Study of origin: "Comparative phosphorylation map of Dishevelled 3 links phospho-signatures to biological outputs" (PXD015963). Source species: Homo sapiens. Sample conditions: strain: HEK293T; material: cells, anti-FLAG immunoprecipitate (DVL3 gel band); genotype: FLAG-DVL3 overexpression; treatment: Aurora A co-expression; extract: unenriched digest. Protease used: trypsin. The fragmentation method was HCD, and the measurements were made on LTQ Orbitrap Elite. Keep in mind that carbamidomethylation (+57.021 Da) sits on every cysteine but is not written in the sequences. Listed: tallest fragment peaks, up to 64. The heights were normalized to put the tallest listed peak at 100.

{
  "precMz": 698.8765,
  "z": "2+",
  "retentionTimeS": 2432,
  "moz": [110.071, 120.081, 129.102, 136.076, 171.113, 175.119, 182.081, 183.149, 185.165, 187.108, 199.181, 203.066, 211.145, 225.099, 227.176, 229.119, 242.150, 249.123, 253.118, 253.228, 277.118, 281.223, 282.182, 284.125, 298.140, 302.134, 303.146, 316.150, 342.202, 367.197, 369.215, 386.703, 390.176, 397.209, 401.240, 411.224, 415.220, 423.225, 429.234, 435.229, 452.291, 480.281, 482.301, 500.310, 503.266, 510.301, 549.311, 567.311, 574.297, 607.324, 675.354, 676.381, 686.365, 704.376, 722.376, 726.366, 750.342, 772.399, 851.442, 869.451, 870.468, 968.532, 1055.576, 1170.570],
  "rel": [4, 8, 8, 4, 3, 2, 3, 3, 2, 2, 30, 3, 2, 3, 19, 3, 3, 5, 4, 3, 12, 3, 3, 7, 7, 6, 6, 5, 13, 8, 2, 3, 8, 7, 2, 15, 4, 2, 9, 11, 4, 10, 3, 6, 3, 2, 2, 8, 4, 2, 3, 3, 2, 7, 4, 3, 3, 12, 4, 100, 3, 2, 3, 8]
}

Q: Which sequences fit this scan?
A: LLDSVPPTAISHF
Est. probability: 99%

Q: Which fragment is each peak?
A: 869.451 y8; 199.181 a2; 227.176 b2; 411.224 b4-H2O; 342.202 b3; 772.399 y7; 435.229 y8 2+; 480.281 int. PPTAI; 429.234 b4; 390.176 y3; 120.081 F immonium; 1170.570 y11; 567.311 int. PPTAIS; 367.197 int. PPTA; 284.125 int. DSV-H2O; 298.140 int. LDS-H2O; 302.134 int. DSV; 303.146 y2; 316.150 int. LDS; 574.297 y5; 110.071 H immonium; 851.442 y8-H2O; 415.220 int. LDSV; 203.066 int. DS; 229.119 int. LD; 225.099 int. SH; 386.703 y7 2+; 503.266 y4; 401.240 a4; 187.108 int. SV

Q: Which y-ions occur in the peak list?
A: y2, y3, y4, y5, y7, y8 and y11.

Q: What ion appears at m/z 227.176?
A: Identity of m/z 227.176: b2 - the first 2 residues (LL), charge 1+.

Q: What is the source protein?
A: Nucleolar RNA helicase 2 (DDX21, Q9NR30), residues 582 to 594.

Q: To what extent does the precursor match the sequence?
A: Computed m/z 698.8772, giving -1.0 ppm error.